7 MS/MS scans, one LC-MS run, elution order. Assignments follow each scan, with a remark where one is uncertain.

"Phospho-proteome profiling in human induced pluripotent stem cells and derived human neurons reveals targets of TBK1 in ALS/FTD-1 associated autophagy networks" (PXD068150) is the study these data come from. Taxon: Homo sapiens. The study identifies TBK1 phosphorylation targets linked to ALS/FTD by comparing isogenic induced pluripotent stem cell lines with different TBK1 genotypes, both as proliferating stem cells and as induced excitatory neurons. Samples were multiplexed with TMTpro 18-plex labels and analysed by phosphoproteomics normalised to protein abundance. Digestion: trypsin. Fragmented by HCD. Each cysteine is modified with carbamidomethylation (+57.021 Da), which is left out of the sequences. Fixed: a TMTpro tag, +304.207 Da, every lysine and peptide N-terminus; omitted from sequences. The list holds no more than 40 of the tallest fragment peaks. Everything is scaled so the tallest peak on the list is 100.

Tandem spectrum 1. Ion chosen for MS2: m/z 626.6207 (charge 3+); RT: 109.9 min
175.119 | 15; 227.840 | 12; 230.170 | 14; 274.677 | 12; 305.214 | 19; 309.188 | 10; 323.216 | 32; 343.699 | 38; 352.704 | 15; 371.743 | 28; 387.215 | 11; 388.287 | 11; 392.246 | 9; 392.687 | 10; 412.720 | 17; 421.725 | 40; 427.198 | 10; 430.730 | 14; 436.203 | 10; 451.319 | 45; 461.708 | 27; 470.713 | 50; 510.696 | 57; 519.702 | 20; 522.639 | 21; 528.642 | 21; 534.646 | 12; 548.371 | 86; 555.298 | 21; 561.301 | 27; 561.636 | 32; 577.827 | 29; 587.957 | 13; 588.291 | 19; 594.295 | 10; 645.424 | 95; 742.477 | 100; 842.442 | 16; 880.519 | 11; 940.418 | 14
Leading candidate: SRS[Phospho]S[Phospho]SS[Phospho]PPPK (0.55); alternatively SRS[Phospho]SS[Phospho]S[Phospho]PPPK (0.35); alternatively SRSS[Phospho]S[Phospho]S[Phospho]PPPK (0.05)
Positional isomers that this scan does not fully resolve.
Fragment matches (best match):
b2(2+)	274.68
whole tag	305.21
b3-98(2+)	309.19
y3(2+)	323.22
y4(2+)	371.74
b1	392.25
b4-98(2+)	392.69
b5-98(2+)	436.20
y1	451.32
b6-98(2+)	519.70
y2	548.37
y3	645.42
y4	742.48

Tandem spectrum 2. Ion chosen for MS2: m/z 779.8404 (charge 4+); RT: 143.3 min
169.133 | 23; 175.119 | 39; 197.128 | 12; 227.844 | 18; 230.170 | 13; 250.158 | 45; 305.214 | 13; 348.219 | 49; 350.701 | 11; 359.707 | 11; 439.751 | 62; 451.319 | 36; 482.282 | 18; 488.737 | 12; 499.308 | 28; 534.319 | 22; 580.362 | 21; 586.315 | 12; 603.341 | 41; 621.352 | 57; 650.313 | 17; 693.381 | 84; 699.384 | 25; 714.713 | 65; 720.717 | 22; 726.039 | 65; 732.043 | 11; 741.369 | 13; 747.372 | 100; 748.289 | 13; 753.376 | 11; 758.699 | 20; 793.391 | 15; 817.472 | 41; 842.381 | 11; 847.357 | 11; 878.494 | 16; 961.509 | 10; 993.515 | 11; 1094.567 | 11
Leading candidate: no confident match

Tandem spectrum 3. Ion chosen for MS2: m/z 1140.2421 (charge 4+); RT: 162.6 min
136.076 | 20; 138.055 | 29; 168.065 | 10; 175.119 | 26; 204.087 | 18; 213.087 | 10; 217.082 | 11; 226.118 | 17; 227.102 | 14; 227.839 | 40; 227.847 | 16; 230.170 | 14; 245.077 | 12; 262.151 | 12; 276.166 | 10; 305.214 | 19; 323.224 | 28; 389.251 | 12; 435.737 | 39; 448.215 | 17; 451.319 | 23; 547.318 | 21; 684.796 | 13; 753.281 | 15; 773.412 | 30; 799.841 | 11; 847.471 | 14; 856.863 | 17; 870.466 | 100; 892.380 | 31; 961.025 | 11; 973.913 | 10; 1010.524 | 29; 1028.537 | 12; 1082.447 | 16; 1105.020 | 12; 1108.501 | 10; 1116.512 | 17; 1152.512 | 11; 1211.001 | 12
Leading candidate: HTSDYEDTDTEGGAYTDQELDETLN[Deamidated]DEVGT[Phospho]PPESAITR with an M+1 precursor (0.40); alternatively HTSDYEDTDTEGGAYTDQ[Deamidated]ELDETLNDEVGT[Phospho]PPESAITR with an M+1 precursor (0.25); alternatively HTSDYEDTDTEGGAYTDQELDETLNDEVGT[Phospho]PPESAITR with an M+2 precursor (0.20)
Either deamidation, or the instrument picked a heavier isotope.
Fragment matches (best match):
imm. Y	136.08
y1	175.12
int. DT	217.08
int. PE	227.10
int. ED	245.08
y2	276.17
whole tag	305.21
y3	389.25
y8(2+)	435.74
y5	547.32
b9(2+)	684.80
y7	773.41
b11(2+)	799.84
b13(2+)	856.86
y8	870.47
b14(2+)	892.38
b15(2+)	973.91
y10-98	1010.52
y10	1108.50
b7	1152.51

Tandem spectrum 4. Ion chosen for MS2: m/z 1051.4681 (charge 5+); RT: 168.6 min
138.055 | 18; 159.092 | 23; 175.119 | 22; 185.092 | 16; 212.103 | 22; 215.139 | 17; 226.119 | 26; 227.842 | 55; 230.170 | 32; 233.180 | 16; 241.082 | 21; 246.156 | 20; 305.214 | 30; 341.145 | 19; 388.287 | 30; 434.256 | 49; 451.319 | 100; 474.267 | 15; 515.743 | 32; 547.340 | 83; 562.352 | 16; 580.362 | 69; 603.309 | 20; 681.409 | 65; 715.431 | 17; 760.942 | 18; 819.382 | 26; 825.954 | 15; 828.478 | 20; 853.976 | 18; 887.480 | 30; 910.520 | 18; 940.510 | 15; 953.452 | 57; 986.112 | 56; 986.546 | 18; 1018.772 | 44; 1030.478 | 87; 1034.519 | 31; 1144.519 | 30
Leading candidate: not identified

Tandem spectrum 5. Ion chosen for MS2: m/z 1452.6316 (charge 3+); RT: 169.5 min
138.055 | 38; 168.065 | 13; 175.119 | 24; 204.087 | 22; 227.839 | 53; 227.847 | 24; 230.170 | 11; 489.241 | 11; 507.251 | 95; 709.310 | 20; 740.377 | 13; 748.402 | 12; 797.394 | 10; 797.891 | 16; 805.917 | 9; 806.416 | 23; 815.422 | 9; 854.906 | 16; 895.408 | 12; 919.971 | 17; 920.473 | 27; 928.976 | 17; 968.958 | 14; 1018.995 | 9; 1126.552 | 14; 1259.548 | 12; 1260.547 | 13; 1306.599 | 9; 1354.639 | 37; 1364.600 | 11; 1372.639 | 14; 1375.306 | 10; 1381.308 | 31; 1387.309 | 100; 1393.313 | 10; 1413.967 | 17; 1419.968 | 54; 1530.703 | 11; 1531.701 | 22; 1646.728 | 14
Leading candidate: KRS[Phospho]SSEDDDLDVES[Phospho]DFDDASINSYSVSDGSTSR with an M+2 precursor (0.30); alternatively KRSSS[Phospho]EDDDLDVES[Phospho]DFDDASINSYSVSDGSTSR with an M+2 precursor (0.30); alternatively KRSS[Phospho]SEDDDLDVES[Phospho]DFDDASINSYSVSDGSTSR with an M+2 precursor (0.25)
Positional isomers that this scan does not fully resolve.
Fragment matches (best match):
y1	175.12
y5-18	489.24
y5	507.25
y7	709.31
b8-98(2+)	748.40
b8(2+)	797.39
b8(2+)+i	797.89
b9-98(2+)	805.92
b9-98(2+)+i	806.42
b9(2+)	854.91
y9	895.41
b11-98(2+)	919.97
b11-98(2+)+i	920.47
b11(2+)	968.96
y12	1259.55
y12+i	1260.55
y13	1372.64
y15	1530.70
y15+i	1531.70

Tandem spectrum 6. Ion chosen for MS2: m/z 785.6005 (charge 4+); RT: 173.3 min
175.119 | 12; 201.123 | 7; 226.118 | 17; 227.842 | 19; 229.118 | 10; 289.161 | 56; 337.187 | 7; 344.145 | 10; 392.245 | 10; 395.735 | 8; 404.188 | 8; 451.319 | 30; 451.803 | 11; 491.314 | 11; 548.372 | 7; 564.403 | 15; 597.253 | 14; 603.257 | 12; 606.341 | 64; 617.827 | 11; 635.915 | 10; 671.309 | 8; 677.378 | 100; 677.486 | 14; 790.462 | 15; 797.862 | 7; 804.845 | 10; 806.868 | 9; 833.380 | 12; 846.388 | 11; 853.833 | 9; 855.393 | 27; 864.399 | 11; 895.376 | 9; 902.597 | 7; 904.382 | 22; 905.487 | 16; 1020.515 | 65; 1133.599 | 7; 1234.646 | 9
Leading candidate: SVDALDDLTPPS[Phospho]T[Phospho]AESGSRSPTSN[Deamidated]GGR (0.90)
Fragment matches:
y1	175.12
int. LD-28	201.12
int. LD	229.12
y3	289.16
int. LDD	344.15
b1	392.25
y4	404.19
b2	491.31
b3	606.34
y18(3+)	635.92
y7-18	671.31
b4	677.38
b5	790.46
y18-98(2+)	904.38
b6	905.49
b7	1020.52
b8	1133.60
b9	1234.65

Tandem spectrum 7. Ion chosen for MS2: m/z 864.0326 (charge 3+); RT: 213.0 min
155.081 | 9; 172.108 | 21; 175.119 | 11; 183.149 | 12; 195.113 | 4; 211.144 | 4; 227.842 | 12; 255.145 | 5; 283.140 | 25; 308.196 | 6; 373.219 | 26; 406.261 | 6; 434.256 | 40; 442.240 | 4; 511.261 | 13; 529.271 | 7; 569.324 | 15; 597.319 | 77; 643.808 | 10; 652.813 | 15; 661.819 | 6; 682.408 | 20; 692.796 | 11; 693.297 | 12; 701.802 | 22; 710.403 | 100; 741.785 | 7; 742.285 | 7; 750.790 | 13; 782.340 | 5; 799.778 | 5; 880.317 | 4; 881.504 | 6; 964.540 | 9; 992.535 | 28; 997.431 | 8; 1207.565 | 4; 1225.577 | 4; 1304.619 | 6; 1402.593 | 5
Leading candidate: EYIPGQPPLS[Phospho]QSS[Phospho]DSS[Phospho]PTR (0.35); alternatively EYIPGQPPLSQS[Phospho]S[Phospho]DSS[Phospho]PTR (0.30); alternatively EYIPGQPPLS[Phospho]QS[Phospho]SDSS[Phospho]PTR (0.25)
Positional isomers that this scan does not fully resolve.
Fragment matches (best match):
int. PG	155.08
y1	175.12
int. IP-28	183.15
int. PP	195.11
int. IP	211.14
int. PGQ	283.14
int. PPL	308.20
y3	373.22
a1	406.26
b1	434.26
y4-98	442.24
y5-98	529.27
a2	569.32
b2	597.32
a3	682.41
b3	710.40
y13-98(2+)	750.79
y13(2+)	799.78
a6	964.54
b6	992.54